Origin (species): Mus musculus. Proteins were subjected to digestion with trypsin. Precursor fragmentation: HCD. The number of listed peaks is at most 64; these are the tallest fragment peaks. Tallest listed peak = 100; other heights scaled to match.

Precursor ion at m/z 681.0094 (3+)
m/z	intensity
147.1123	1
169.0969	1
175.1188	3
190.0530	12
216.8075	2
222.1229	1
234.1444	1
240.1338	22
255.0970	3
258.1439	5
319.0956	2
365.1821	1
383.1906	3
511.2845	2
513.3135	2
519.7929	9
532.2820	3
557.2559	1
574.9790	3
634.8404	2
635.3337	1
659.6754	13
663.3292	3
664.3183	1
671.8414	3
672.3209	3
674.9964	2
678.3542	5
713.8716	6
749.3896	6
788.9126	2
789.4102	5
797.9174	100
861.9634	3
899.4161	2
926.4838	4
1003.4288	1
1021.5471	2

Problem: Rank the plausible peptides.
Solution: (ac)-M(ox)EKPAASTEPQGSRPALGR
Certainty: 99%
Other possibilities: none in contention

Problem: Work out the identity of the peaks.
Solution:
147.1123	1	n/a
169.0969	1	int(PA)
175.1188	3	y1
190.0530	12	b1
216.8075	2	n/a
222.1229	1	n/a
234.1444	1	n/a
240.1338	22	int(PAA)
255.0970	3	b2-CH4SO
258.1439	5	int(EK)
319.0956	2	b2
365.1821	1	n/a
383.1906	3	b3-CH4SO
511.2845	2	y10-NH3++
513.3135	2	y5
519.7929	9	y10++
532.2820	3	y16+++
557.2559	1	int(PAASTE)
574.9790	3	y17+++
634.8404	2	y12++
635.3337	1	n/a
659.6754	13	precursor-CH4SO+++
663.3292	3	n/a
664.3183	1	n/a
671.8414	3	n/a
672.3209	3	n/a
674.9964	2	n/a
678.3542	5	y13++
713.8716	6	y14++
749.3896	6	y15++
788.9126	2	y16-H2O++
789.4102	5	y16-NH3++
797.9174	100	y16++
861.9634	3	y17++
899.4161	2	n/a
926.4838	4	y18++
1003.4288	1	n/a
1021.5471	2	y10-NH3